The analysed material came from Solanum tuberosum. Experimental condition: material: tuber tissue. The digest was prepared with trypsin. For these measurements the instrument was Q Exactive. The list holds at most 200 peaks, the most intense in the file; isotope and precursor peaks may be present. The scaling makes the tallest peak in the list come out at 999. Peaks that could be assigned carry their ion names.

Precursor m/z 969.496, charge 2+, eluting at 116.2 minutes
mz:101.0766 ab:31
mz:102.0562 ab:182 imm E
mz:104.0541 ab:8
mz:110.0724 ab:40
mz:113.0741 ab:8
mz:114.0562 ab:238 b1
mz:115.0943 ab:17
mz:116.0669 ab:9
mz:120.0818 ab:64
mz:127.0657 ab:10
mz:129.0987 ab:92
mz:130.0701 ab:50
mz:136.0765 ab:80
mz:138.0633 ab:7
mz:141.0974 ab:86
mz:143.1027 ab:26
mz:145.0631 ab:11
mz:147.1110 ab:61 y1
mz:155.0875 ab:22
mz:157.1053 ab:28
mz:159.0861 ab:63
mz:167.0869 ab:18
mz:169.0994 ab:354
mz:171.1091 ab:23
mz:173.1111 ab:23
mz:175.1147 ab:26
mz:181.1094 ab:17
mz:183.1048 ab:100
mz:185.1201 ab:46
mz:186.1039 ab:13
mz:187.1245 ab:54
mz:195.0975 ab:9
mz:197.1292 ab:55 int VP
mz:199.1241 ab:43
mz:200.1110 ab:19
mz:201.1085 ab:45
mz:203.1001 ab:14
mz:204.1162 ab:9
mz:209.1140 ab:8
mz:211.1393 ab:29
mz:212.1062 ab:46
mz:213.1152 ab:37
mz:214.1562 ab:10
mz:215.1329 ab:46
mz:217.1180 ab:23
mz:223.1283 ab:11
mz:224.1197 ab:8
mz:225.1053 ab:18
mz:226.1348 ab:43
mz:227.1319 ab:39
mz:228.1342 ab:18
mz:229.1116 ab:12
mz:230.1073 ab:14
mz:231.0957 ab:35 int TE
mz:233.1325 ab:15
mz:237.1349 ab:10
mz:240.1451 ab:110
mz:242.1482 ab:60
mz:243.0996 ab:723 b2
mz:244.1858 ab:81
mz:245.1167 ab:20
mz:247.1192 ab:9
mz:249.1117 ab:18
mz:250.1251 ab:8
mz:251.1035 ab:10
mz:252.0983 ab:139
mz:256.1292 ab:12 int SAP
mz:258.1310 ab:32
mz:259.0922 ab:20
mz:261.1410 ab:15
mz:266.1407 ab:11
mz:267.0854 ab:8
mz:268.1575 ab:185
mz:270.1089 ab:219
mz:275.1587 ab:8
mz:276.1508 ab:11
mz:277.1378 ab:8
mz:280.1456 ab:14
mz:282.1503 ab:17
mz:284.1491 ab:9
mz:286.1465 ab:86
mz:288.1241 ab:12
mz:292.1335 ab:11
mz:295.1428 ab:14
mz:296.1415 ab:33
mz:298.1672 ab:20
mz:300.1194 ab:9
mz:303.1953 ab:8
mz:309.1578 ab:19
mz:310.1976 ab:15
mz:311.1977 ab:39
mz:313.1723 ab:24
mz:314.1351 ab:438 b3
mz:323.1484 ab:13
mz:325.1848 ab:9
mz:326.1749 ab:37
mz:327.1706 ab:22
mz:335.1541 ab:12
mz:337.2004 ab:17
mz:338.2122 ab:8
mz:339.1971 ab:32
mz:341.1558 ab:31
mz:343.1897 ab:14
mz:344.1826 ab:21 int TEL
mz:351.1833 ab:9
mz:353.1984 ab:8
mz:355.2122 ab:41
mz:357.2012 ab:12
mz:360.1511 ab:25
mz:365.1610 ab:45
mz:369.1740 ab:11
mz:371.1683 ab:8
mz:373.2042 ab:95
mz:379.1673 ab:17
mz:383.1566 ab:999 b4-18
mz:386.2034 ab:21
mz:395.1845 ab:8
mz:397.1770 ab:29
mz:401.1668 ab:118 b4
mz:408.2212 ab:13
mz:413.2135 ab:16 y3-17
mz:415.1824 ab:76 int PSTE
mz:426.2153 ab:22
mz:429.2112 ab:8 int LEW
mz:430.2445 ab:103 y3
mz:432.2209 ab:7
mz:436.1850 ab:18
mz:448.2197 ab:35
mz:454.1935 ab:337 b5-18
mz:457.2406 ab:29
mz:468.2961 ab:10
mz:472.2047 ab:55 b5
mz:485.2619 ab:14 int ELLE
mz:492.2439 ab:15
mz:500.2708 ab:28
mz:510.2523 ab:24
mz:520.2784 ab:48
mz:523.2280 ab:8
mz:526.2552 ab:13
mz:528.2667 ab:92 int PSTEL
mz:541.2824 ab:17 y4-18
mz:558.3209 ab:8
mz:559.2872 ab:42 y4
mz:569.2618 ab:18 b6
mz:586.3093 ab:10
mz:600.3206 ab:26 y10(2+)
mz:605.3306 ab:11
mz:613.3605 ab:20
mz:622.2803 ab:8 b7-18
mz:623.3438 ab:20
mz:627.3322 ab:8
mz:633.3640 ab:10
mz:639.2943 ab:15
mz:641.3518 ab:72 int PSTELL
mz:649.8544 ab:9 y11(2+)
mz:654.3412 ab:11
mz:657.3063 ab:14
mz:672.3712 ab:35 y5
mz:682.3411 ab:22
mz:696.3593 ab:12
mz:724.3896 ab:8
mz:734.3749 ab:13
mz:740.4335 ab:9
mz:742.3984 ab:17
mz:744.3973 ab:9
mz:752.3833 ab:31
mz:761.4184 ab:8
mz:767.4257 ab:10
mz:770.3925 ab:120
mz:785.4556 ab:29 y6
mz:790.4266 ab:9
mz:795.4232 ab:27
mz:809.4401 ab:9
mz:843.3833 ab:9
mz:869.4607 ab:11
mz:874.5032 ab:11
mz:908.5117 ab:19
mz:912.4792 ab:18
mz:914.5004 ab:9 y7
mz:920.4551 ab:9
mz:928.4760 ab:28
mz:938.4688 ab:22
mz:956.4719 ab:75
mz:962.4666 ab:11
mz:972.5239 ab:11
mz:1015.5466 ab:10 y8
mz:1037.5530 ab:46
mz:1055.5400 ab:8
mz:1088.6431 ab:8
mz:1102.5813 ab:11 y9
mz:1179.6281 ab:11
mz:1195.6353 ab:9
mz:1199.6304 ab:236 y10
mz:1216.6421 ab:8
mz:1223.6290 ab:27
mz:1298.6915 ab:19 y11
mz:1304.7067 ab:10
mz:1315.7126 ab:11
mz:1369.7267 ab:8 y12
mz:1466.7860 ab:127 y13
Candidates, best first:
1. (+42.01)-AEASAPAVPSTELLEWPK - high, 99%
Mods: acetylation on the N-terminus; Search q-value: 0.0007